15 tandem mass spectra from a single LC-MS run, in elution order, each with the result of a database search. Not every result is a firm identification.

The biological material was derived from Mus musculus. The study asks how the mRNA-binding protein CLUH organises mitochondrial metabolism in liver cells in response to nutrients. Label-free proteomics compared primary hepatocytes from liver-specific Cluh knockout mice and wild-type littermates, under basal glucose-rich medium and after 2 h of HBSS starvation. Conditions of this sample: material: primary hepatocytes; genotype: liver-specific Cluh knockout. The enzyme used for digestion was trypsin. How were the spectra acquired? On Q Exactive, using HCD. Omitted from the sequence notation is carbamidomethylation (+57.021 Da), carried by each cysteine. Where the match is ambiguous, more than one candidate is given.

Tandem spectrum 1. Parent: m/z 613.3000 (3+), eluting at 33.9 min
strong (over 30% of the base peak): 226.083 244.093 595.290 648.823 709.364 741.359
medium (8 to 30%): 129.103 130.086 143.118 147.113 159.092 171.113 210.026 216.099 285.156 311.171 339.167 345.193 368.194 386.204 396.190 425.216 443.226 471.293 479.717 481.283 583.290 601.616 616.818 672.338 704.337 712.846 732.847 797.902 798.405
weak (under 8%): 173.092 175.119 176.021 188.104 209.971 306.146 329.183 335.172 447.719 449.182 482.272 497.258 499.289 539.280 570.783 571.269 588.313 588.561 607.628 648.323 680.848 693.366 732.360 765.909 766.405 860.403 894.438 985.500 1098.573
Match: ENLGQGVM[+15.9949]VHRHEGMK
ID confidence: very strong, 99%
Not ruled out: -
Mass error: +3.2 ppm
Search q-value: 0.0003
Protein match: Epoxide hydrolase 1 (Ephx1, Q9D379)
Precursor neutral mass: 1836.878 Da
Order taken from the database: E1-N2, G6-M8, H10-E13, G14-M15
Peaks accounted for: 741.36 y13++, 648.82 y11++, 709.36 y13-CH4SO++, 244.09 b2+, 226.08 b2-H2O+, 129.10 y1-H2O+, 216.10 a2+, 285.16 internal-NLG, 616.82 y11-CH4SO++, 798.41 y14++ iso1, 797.90 y14++, 339.17 b3-H2O+, 147.11 y1+, 704.34 y12-NH3++, 732.85 y13-NH3++, 130.09 y1-NH3+, 396.19 b4-H2O+, 712.85 y12++, 680.85 y12-CH4SO++, 447.72 y7++, 732.36 y13-H2O++, 894.44 y7+, 607.63 p-NH3+++, 335.17 y3+, 329.18 a3+, 497.26 y8++

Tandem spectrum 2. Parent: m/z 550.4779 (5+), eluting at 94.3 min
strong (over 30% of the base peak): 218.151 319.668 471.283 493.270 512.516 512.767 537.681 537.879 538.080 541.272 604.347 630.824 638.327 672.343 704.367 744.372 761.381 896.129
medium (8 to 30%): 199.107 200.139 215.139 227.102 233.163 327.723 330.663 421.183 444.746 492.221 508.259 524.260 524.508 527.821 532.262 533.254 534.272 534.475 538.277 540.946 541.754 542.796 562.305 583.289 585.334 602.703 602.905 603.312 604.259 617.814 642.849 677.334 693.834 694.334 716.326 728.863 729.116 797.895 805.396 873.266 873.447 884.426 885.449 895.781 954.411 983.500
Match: M[+15.9949]ELKPGDNLNVNFHLRTDPGHEAK
ID confidence: strong, 90%
Not ruled out: -
Mass error: +3.0 ppm
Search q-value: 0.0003
Protein match: Complement C3 (C3, P01027)
Precursor neutral mass: 2747.353 Da
Order taken from the database: M1-K4, P5-G6, D7-N10, L15-D18, G20-E22, A23-K24
Peaks accounted for: 638.33 y6+, 537.88 p-CH4SO^5 iso1, 538.08 p-CH4SO^5 iso2, 319.67 y6++, 541.27 y5+, 537.68 p-CH4SO^5, 744.37 y20+++, 218.15 y2+, 704.37 y12++, 761.38 y13++, 630.82 y11++, 672.34 b6+, 538.28 p-CH4SO^5 iso3, 421.18 internal-PGHE, 200.14 y2-H2O+, 492.22 internal-PGHEA, 540.95 y14+++, 562.31 y10++

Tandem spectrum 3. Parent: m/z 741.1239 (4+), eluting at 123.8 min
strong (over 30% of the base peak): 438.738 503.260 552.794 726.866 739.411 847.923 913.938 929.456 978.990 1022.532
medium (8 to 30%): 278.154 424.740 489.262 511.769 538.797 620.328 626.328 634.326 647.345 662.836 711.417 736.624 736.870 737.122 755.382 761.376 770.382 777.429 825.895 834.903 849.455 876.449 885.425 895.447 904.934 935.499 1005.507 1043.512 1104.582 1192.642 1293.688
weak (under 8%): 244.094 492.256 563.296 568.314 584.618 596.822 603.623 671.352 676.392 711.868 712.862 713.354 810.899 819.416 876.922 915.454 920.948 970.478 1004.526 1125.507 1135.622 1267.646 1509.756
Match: [-17.0265]-QRTGLSIHEVYGQSETGISSATLREMK
ID confidence: very strong, 99%
Not ruled out: -
Mass error: +0.1 ppm
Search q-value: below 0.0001
Protein match: Acyl-coenzyme A synthetase ACSM1, mitochondrial (Acsm1, Q91VA0)
Precursor neutral mass: 2960.466 Da
Order taken from the database: Q1-S6, T22-L23, R24-E25, M26-K27
Peaks accounted for: 503.26 b9++, 1022.53 y9+, 552.79 b10++, 929.46 y17++, 438.74 b8++, 739.41 b7+, 847.92 y16++, 913.94 b17++, 726.87 b13++, 978.99 y18++, 1043.51 y19++, 935.50 y8+, 634.33 b11++, 834.90 b15++, 736.87 p-NH3++++, 777.43 y6+, 737.12 p-NH3++++ iso1, 904.93 b17-H2O++, 278.15 y2+, 511.77 y9++, 424.74 y7++, 711.42 a7+, 1005.51 b9+, 662.84 b12++, 761.38 b14-H2O++, 736.62 p-H2O++++, 755.38 y14++, 1192.64 y11+, 647.35 y12++, 895.45 b25+++, 770.38 b14++, 1104.58 b10+, 825.90 b15-H2O++, 626.33 b6+, 885.43 b16++, 1293.69 y12+, 596.82 y11++, 970.48 b18++, 876.92 b16-NH3++, 819.42 y15++, 1267.65 b11+, 920.95 y17-NH3++, 711.87 y13++, 563.30 y4+, 568.31 y10++, 810.90 y15-NH3++, 1135.62 y10+, 1509.76 y14+, 1004.53 y9-H2O+

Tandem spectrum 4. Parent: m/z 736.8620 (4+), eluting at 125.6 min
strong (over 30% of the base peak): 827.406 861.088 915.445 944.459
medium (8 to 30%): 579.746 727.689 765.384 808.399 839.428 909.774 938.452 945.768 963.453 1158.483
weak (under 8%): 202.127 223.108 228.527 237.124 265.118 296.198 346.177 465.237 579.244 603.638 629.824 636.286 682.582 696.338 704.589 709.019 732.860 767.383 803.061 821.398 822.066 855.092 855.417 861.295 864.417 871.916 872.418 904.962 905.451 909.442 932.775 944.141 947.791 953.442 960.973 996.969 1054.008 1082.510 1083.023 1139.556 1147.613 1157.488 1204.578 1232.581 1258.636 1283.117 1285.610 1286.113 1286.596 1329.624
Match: ISYTGELGWELYHRREDSATLYER
ID confidence: strong, 90%
Not ruled out: -
Mass error: +1.3 ppm
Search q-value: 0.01
Protein match: Dimethylglycine dehydrogenase, mitochondrial (Dmgdh, Q9DBT9)
Precursor neutral mass: 2943.419 Da
Order taken from the database: G8-E10, L11-D17, S18-R24
Peaks accounted for: 944.46 y23+++, 915.45 y22+++, 861.09 y21+++, 827.41 y20+++, 765.38 y18+++, 839.43 y7+, 727.69 y17+++, 808.40 y19+++, 346.18 b3-H2O+, 237.12 internal-YT-CO, 265.12 internal-YT, 603.64 y14+++, 1082.51 y17-NH3++, 465.24 b4+, 904.96 y14++, 1054.01 y16-NH3++, 960.97 y15-NH3++

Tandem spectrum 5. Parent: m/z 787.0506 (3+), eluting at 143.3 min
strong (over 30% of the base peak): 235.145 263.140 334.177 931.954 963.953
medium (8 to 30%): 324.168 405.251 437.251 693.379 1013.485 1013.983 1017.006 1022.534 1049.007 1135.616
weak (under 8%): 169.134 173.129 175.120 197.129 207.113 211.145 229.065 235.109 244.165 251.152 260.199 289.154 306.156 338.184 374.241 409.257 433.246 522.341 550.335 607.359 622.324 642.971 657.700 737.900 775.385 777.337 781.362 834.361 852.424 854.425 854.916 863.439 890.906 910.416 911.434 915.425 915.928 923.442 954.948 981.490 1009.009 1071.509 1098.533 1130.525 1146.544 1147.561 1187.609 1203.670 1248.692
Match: VYAVPYTRQELEEM[+15.9949]MENLK
ID confidence: weak, 55%
Not ruled out: VYAVPYTRQELEEMM[+15.9949]ENLK - weak, 45%
The site of the modification is ambiguous.
Protein match: UDP-glucuronosyltransferase (Ugt1a5, B2RT14)
Precursor neutral mass: 2358.130 Da
Peaks accounted for (top candidate): 963.95 y15++, 334.18 b3+, 931.95 y15-CH4SO++, 263.14 b2+, 235.15 a2+, 1049.01 y17++, 1017.01 y17-CH4SO++, 1013.98 y16++ iso1, 405.25 a4+, 1013.49 y16++, 433.25 b4+, 981.49 y16-CH4SO++, 954.95 y15-H2O++, 169.13 internal-VP-CO, 374.24 y3+, 197.13 internal-VP, 915.93 y14++ iso1, 235.11 internal-YA, 260.20 y2+, 915.43 y14++, 781.36 y6+, 207.11 internal-YA-CO

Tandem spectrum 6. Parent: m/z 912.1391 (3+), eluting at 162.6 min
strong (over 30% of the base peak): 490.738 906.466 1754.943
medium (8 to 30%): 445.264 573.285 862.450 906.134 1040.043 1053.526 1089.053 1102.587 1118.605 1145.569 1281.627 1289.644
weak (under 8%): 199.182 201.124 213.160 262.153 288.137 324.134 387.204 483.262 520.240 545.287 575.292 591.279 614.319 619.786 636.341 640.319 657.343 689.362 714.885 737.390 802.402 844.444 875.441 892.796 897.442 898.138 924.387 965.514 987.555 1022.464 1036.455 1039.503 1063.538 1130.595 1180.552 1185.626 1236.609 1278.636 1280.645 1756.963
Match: RDVQTPFLVELEVLDGHEPDGGRR
ID confidence: strong, 90%
Not ruled out: -
Mass error: +4.4 ppm
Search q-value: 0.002
Precursor neutral mass: 2733.395 Da
Order taken from the database: D2-F7, L8-E10, L11-D15, G16-E18, P19-D20, G21-R23
Peaks accounted for: 490.74 y9++, 906.47 p-H2O+++ iso1, 1754.94 b15+, 906.13 p-H2O+++, 445.26 y4+, 1145.57 b20++, 1289.64 y23++, 1280.65 b23++, 640.32 y6-NH3+, 1185.63 b10+, 657.34 y6+, 213.16 internal-LV, 844.44 b7+

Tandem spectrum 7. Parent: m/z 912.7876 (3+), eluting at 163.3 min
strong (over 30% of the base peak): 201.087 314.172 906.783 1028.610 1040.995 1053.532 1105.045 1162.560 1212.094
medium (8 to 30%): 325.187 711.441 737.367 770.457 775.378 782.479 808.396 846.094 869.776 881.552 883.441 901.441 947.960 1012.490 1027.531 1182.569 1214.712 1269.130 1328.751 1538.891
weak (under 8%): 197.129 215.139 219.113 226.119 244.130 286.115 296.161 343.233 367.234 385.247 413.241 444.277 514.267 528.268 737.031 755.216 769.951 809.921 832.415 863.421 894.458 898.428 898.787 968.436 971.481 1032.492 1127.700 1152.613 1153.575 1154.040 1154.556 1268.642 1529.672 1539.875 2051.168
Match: EALVDKGEEFSGRGAYPVFFNFTR
ID confidence: strong, 90%
Not ruled out: -
Mass error: +2.4 ppm
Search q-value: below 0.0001
Protein match: Cytochrome P450 2F2 (Cyp2f2, P33267)
Precursor neutral mass: 2735.341 Da
Order taken from the database: S11-Y16, P17-R24
Peaks accounted for: 906.78 p-H2O+++, 1162.56 y20++, 1041.00 y18++, 1105.05 y19++, 1212.09 y21++, 314.17 b3+, 201.09 b2+, 846.09 y22+++, 1027.53 y8+, 883.44 y15++, 947.96 y16++, 808.40 y21+++, 869.78 y23+++, 1012.49 y17++, 296.16 b3-H2O+, 1154.04 y20-NH3++, 1268.64 y22++, 1032.49 y18-NH3++, 1153.58 y20-H2O++, 413.24 b4+, 385.25 a4+, 514.27 y8++, 197.13 internal-PV, 809.92 y14++, 244.13 internal-DK, 971.48 b9+, 528.27 b5+

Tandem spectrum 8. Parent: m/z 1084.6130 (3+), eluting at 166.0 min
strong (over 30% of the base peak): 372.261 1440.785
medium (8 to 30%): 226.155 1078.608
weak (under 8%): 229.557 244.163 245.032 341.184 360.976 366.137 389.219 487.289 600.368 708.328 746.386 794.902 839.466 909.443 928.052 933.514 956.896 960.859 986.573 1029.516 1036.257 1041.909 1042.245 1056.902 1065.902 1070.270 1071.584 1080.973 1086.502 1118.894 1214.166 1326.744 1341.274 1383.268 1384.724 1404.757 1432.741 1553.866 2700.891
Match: IILDELVQRGHEVTVLRPSAYYVLDPKK
ID confidence: weak, 60%
Not ruled out: something else - weak, 40%
Precursor neutral mass: 3250.817 Da
Peaks accounted for: 1440.79 b25++, 372.26 y3+, 226.16 internal-PK, 1078.61 b19++, 1383.27 b24++, 1326.74 b23++, 487.29 y4+, 986.57 b17++, 341.18 internal-DPK, 600.37 y5+

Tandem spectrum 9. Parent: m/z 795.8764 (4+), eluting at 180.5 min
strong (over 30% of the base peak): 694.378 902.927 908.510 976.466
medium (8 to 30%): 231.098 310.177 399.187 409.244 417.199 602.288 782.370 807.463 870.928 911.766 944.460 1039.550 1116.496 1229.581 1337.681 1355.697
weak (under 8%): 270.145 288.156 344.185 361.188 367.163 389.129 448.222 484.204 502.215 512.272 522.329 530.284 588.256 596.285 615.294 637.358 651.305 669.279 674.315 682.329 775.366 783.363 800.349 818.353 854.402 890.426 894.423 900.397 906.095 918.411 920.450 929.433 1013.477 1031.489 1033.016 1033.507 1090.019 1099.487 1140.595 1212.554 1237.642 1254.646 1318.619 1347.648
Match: VNFSPPGDTSNLFPGTWYLERVDEM[+15.9949]HR
ID confidence: strong, 90%
Not ruled out: -
Mass error: -0.2 ppm
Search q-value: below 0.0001
Protein match: Hydroxymethylglutaryl-CoA synthase, mitochondrial (Hmgcs2, P54869)
Precursor neutral mass: 3179.476 Da
Order taken from the database: V1-F3, P6-S10, G15-T16, Y18-D23, E24-R27
Peaks accounted for: 902.93 y14++, 976.47 y15++, 870.93 y14-CH4SO++, 911.77 y23+++, 602.29 y14+++, 1116.50 b11+, 1229.58 b12+, 944.46 y15-CH4SO++, 448.22 b4+, 854.40 y13++, 361.19 b3+, 367.16 internal-PPGD, 894.42 y14-NH3++, 588.26 y4+, 1033.02 y16++, 1090.02 y17++, 682.33 y10++, 1212.55 b12-NH3+, 1318.62 y22++, 1099.49 b11-NH3+, 775.37 y11++, 651.31 y15+++

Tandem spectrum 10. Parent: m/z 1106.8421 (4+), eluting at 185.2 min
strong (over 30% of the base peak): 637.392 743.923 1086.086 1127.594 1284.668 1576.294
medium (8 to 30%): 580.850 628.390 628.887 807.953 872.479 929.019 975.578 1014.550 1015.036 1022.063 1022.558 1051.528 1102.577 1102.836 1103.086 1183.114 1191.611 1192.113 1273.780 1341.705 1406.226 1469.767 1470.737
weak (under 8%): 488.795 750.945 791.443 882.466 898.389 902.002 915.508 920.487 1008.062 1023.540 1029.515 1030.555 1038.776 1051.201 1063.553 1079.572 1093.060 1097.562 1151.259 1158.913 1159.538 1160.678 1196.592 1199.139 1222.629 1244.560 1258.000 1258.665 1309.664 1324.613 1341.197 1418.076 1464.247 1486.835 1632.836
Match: AAREILHAIGKIPEDEIWQPEPESLDVPARPITSTFLER
ID confidence: strong, 90%
Not ruled out: -
Mass error: +4.9 ppm
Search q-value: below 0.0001
Protein match: Amine oxidase [flavin-containing] B (Maob, Q8BW75)
Precursor neutral mass: 4423.339 Da
Order taken from the database: A1-H7, A8-I9, G10-K11, P13-D15, P20-E21, P22-D26, V27-R39
Peaks accounted for: 1127.59 y20++, 637.39 b12++, 1086.09 b19++, 743.92 y13++, 1576.29 y27++, 1284.67 y22++, 929.02 b17++, 580.85 b11++, 1103.09 p-NH3++++ iso2, 1022.56 b18++ iso1, 628.89 b12-NH3++, 1469.77 b26++, 628.39 b12-H2O++, 1192.11 y21++ iso1, 1022.06 b18++, 1273.78 b12+, 1102.84 p-NH3++++ iso1, 872.48 b16++, 1014.55 y18++, 1102.58 p-NH3++++, 807.95 b15++, 975.58 b9+, 1183.11 y21-NH3++, 1341.71 y23++ iso1, 1191.61 y21++, 1486.84 y13+, 1632.84 y28++, 1341.20 y23++, 1199.14 b21++, 791.44 b7+, 1051.20 y27+++, 1160.68 b11+, 920.49 b17-NH3++

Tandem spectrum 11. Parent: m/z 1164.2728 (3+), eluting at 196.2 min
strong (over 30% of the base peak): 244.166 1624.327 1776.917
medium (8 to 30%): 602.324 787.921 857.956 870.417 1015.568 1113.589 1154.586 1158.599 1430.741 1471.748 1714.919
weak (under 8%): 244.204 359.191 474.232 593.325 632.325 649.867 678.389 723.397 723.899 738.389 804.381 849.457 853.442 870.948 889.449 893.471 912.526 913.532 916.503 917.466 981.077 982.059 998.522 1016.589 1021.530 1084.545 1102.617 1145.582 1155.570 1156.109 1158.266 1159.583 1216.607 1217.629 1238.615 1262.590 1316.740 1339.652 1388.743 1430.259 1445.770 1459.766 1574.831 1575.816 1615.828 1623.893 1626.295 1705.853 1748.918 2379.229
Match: MLLRYPAAVSTLEEMAPGTAFKPVIGDSSVDPK
ID confidence: very strong, 99%
Not ruled out: -
Mass error: +2.2 ppm
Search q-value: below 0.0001
Protein match: 2-oxoadipate dehydrogenase complex component E1 (Dhtkd1, A2ATU0)
Precursor neutral mass: 3489.797 Da
Order taken from the database: M1-A8, P17-T19, F21-K22, P23-V24, G26-D27, S28-V30, P32-K33
Peaks accounted for: 244.17 y2+, 1624.33 b31++, 1776.92 b16+, 857.96 y17++, 1714.92 y17+, 1113.59 y11+, 602.32 b11++, 787.92 b14++, 1158.60 p-NH3+++, 1015.57 b9+, 1445.77 b13+, 632.33 y6+, 1430.26 b27++, 1388.74 y13+, 1705.85 b15+, 649.87 b12-H2O++, 917.47 y9+, 893.47 y18++, 998.52 y10-H2O+, 723.40 b13++, 359.19 y3+, 1748.92 a16+, 853.44 b15++, 916.50 b8+, 1316.74 b12+, 1574.83 b14+, 1459.77 y14+, 1615.83 b31-NH3++, 804.38 y8+, 1158.27 p-H2O+++, 1238.62 y24++, 849.46 y17-NH3++, 1102.62 b10+, 593.33 b11-H2O++

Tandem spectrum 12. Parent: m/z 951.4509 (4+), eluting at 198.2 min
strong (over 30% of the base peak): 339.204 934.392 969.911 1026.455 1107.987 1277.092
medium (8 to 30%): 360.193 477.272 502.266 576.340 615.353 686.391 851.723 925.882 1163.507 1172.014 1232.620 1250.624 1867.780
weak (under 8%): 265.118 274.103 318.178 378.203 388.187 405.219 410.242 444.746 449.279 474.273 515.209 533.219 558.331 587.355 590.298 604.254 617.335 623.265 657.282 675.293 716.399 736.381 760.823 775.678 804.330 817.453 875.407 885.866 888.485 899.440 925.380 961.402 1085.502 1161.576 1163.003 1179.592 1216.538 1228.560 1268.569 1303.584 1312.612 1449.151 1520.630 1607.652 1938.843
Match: YTIVVSATASDAAPLQYLAPYSGCSMGEYFRDNGK
ID confidence: very strong, 99%
Not ruled out: -
Mass error: +2.4 ppm
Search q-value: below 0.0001
Protein match: ATP synthase F(1) complex subunit alpha, mitochondrial (Atp5f1a, Q03265)
Precursor neutral mass: 3801.774 Da
Order taken from the database: Y1-T2, S6-A9, S10-A12, G23-C24, G27-E28, F30-D32, N33-K35
Peaks accounted for: 934.39 y16++, 969.91 y17++, 1277.09 y22++, 339.20 internal-PLQ, 1107.99 y19++, 1026.46 y18++, 1867.78 y16+, 360.19 b3-H2O+, 1172.01 y20++, 851.72 y22+++, 477.27 b4+, 1163.51 y20-NH3++, 686.39 internal-PLQYLA, 576.34 b5+, 502.27 internal-PLQY, 1232.62 b13-H2O+, 615.35 internal-PLQYL, 1250.62 b13+, 925.88 y16-NH3++, 804.33 y14++, 318.18 y3+, 1085.50 y9+, 378.20 b3+, 265.12 b2+, 449.28 a4+, 558.33 b5-H2O+, 1268.57 y22-NH3++, 1607.65 y14+, 1228.56 y21++, 716.40 b7-H2O+, 1312.61 y23++, 1520.63 y13+, 888.49 b9-H2O+, 885.87 y15++, 1179.59 b12+, 899.44 y7+, 1449.15 y26++, 623.27 y16+++, 817.45 b8-H2O+, 961.40 y17-NH3++, 925.38 y16-H2O++, 1303.58 y11+, 1216.54 y10+, 1161.58 b12-H2O+, 875.41 y23+++, 736.38 y6+, 274.10 internal-ASD, 1163.00 y20-H2O++, 760.82 y13++, 410.24 internal-APLQ

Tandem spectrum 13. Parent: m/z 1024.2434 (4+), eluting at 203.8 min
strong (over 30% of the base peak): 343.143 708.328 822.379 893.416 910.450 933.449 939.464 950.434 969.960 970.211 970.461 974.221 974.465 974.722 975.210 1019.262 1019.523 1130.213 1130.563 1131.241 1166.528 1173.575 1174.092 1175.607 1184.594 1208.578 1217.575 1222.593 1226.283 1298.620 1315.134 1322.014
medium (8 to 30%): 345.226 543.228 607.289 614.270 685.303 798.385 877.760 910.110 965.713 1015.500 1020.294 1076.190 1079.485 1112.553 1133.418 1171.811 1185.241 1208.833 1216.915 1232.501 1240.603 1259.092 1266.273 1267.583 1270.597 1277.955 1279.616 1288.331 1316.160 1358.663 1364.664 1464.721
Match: SLPMNYYTVFYHVQEQLPRDSFIVSEGANTM[+15.9949]DIGR
ID confidence: strong, 90%
Not ruled out: -
Mass error: +2.3 ppm
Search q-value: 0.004
Protein match: 2-hydroxyacyl-CoA lyase 1 (Hacl1, Q9QXE0)
Precursor neutral mass: 4092.944 Da
Order taken from the database: S1-L2, N5-Y6, Y7-F22, I23-V24, M31-D32, I33-R35
Peaks accounted for: 1298.62 y33+++, 974.47 y33++++ iso1, 974.72 y33++++ iso2, 950.43 y9+, 1222.59 y31+++, 1166.53 y11+, 343.14 internal-PMN, 822.38 y7+, 708.33 y6+, 974.22 y33++++, 1130.21 y29+++, 893.42 y8+, 933.45 y17-H2O++, 1358.66 b22++, 798.39 y15-NH3++, 607.29 y5+, 1464.72 b24++, 1079.49 y10+, 345.23 y3+, 1266.27 y32+++

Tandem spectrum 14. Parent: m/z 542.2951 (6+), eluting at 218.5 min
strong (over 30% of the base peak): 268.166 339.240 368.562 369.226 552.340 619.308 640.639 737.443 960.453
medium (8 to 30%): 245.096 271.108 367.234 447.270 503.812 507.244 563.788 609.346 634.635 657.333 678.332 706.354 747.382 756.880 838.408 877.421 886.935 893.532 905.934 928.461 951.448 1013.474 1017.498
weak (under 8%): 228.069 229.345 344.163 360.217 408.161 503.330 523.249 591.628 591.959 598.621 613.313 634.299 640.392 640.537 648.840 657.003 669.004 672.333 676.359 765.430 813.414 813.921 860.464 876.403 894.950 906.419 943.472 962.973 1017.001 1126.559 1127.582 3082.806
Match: M[+15.9949]PYTDAVIHEIQRFSDLIPIGVPHRVTK
ID confidence: strong, 90%
Not ruled out: -
Mass error: +2.9 ppm
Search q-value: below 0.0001
Protein match: Cytochrome P450 (Cyp2b10, G3X8Q9)
Precursor neutral mass: 3247.727 Da
Order taken from the database: M1-P2, T4-D16, G21-V22, R25-K28
Peaks accounted for: 737.44 y6+, 552.34 y10++, 640.64 b16+++, 369.23 y6++, 368.56 y10+++, 268.17 internal-PIG, 960.45 b16++, 893.53 y8+, 678.33 b17+++, 447.27 y8++, 503.81 y9++, 367.23 internal-PIGV, 951.45 b16-H2O++, 245.10 b2+, 640.39 y5+, 503.33 y4+, 1017.00 b17++, 360.22 y6-H2O++, 408.16 b3+, 344.16 b3-CH4SO+

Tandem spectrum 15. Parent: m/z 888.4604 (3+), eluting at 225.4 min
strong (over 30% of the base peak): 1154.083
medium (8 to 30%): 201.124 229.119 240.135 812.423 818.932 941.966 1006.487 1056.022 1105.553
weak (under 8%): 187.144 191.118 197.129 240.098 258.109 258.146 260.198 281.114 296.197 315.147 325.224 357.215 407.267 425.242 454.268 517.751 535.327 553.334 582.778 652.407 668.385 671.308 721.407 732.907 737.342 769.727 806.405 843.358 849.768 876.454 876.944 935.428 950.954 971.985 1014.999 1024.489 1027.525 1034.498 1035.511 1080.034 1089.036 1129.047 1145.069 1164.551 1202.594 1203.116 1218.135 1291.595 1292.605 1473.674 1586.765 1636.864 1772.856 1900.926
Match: VEKPVVEMDGDEMTRIIWQFIK
ID confidence: very strong, 99%
Not ruled out: -
Mass error: +3.6 ppm
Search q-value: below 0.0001
Protein match: Isocitrate dehydrogenase [NADP], mitochondrial (Idh2, P54071)
Precursor neutral mass: 2662.359 Da
Order taken from the database: V1-E2, G10-D11, M13-I17, I21-K22
Peaks accounted for: 1154.08 y19++, 812.42 y20+++, 1056.02 y17++, 1006.49 y16++, 240.14 internal-EK-H2O, 818.93 y13++, 1105.55 y18++, 229.12 b2+, 201.12 a2+, 941.97 y15++, 197.13 internal-PV, 769.73 y19+++, 721.41 y5+, 1218.14 y20++, 732.91 y11++, 407.27 y3+, 671.31 internal-PVVEMD, 260.20 y2+, 296.20 internal-PVV, 1636.86 y13+, 1202.59 b20++, 535.33 y4+, 876.45 y14++, 1145.07 y19-H2O++, 258.15 internal-EK, 652.41 b6+, 454.27 b4+, 425.24 internal-PVVE, 357.22 b3+, 315.15 internal-WQ, 1129.05 b19++, 553.33 b5+, 325.22 internal-KPV, 971.99 b17++, 1027.53 b9+, 668.39 y10++